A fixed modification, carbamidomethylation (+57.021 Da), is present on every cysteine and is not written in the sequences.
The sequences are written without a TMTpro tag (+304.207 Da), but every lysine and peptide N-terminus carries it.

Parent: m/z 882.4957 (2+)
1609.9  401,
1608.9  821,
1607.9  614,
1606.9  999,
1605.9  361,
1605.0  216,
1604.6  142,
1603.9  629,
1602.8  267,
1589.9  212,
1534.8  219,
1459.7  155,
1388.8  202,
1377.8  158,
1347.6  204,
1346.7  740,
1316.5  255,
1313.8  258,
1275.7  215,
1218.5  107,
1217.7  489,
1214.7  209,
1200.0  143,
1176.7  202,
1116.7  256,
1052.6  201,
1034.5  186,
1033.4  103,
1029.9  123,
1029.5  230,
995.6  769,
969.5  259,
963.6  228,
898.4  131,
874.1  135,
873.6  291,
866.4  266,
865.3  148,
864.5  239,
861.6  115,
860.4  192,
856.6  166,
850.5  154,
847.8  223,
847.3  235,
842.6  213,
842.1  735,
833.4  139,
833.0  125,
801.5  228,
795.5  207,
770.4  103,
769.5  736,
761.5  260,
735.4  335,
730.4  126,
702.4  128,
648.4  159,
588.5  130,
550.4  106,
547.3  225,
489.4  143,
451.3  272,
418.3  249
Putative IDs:
#1 LETFAEGPVELVR (99%)
PTMs: only the fixed ones; Theoretical neutral mass: 1762.9790 Da; Mass error: -1.2 ppm; Share of listed intensity explained: 34%; Cleavages seen: 9 of 12; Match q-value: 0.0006; Measured neutral mass: 1762.977 Da; Order not fixed by the main ion series: P8-E10, L11-V12
Peak labels: y7 769.5, y8 898.4, y9 969.5, y10 1116.7, y11 1217.7, y12 1346.7, b1 418.3, b2 547.3, b3 648.4, b4 795.5, b5 866.4, b6 995.6, b7 1052.6, b10 1377.8, b12 1589.9, b7-H2O 1034.5, precursor-H2O²⁺ 873.6, y7 iso1 770.4, y11 iso1 1218.5, y12 iso1 1347.6

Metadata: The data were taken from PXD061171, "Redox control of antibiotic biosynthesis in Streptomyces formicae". Origin (species): Streptomyces formicae. Recorded for this sample: material: whole-cell biomass; medium: SFM agar; time: 5 days growth. Protease for the digest: trypsin. Spectra were acquired by CID fragmentation; the instrument was Orbitrap Eclipse. Fragment tolerance: 0.5 m/z.